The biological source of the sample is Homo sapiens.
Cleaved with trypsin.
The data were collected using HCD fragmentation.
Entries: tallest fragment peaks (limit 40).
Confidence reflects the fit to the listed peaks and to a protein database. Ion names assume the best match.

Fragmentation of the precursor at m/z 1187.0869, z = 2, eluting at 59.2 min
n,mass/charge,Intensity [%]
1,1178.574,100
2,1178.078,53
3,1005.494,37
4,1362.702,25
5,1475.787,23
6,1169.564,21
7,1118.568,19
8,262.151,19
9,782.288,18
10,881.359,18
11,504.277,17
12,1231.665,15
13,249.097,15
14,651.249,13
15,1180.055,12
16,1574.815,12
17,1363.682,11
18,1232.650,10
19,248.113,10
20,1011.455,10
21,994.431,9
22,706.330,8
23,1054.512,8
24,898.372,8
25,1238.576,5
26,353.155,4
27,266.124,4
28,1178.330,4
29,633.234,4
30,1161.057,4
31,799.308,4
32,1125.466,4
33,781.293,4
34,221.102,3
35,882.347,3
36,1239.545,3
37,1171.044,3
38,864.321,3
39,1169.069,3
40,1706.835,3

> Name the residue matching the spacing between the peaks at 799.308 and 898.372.
The gap comes to 99.064. The residue that fits is valine (V), residue mass 99.068.

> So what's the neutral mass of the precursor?
From (m/z − 1.00728) × 2 we get 2372.159 Da.

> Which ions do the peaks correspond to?
p-NH3++	1178.574
p-H2O++	1178.078
y9	1005.494
y12	1362.702
y13	1475.787
y10	1118.568
y2	262.151
b7-NH3	782.288
b8-NH3	881.359
y4	504.277
y11	1231.665
b2-NH3	249.097
b6-NH3	651.249
b2-H2O	248.113
b9	1011.455
b9-NH3	994.431
y6	706.330
y19++	1054.512
b8	898.372
b11-NH3	1238.576
b3	353.155
b2	266.124
b7	799.308
b10-NH3	1125.466
b7-H2O	781.293

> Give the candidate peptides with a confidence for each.
QHSNSNMVIMLIGNKSDLESR (0.99)

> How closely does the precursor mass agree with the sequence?
The theoretical m/z is 1187.0861, which gives an error of +0.7 ppm.

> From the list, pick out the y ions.
y2, y4, y6, y9, y10, y11, y12, y13 and y19.

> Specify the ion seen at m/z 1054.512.
The annotation at m/z 1054.512 is y19++, which stands for the last 19 residues (SNSNMVIMLIGNKSDLESR), charge 2+.

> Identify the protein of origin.
Ras-related protein Rab-2A (RAB2A, P61019), residues 106 to 126.